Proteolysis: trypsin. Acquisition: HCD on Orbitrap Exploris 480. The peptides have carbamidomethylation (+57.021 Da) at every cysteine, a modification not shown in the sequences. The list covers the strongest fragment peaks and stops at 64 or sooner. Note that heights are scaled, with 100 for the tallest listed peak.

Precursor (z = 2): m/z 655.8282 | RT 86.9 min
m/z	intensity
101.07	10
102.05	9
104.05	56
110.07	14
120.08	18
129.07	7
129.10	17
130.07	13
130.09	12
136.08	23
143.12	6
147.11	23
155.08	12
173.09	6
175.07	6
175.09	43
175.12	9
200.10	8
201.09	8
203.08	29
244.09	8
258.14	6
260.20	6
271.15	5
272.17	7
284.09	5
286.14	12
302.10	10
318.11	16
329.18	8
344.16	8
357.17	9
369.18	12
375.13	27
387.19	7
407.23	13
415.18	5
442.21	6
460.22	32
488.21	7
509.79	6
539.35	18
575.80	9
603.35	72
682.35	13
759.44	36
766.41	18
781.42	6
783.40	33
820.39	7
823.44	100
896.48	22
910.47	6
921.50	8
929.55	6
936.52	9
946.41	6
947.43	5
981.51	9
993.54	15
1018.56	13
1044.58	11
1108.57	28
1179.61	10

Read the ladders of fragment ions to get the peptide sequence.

With m/z 655.8282 and charge 2+, the precursor has a neutral mass of 1309.642 Da.

The y ladder begins at 19.018 (water plus a proton) and is read from the C-terminus:
y1 147.11: +128.09 = K
y2 260.20: +113.09 = L/I
y3 407.23: +147.03 = M(+15.99)
y5 603.35: +196.12 = possibly P + V (order not shown)
y6 766.41: +163.06 = Y
y7 823.44: +57.03 = G
y8 936.52: +113.08 = L/I
y9 993.54: +57.02 = G
y10 1108.57: +115.03 = D
y11 1179.61: +71.04 = A
How far from the last y ion to MH+? 131.04 = M

b series from the N-terminal end, starting value H+ (1.007):
b2 203.08: +202.07 = possibly A + M, or D + S (order not shown)
b3 318.11: +115.03 = D
b4 375.13: +57.02 = G

What the steps support is MADGLGY[gap 196.12]M[+15.9949]LK; they leave the rest open. Mass does not tell L from I, so L stands for either.

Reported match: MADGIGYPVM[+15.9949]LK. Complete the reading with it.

- PV: calculated 196.121, observed 196.12
Its calculated mass is 1309.641 Da, and the precursor gives 1309.642.

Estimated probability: 0.99
Interpreted peaks: 147.11 y1, 260.20 y2, 407.23 y3, 603.35 y5, 766.41 y6, 823.44 y7, 936.52 y8, 993.54 y9, 1108.57 y10, 1179.61 y11, 203.08 b2, 318.11 b3, 375.13 b4, 129.10 y1-18, 130.09 y1-17, 539.35 y5-64, 759.44 y7-64, 929.55 y9-64, 175.09 a2, 244.09 ADG internal, 286.14 DGI internal, 344.16 PVM[+15.9949] internal, 357.17 ADGI internal, 104.05 Imm-M, 136.08 Imm-Y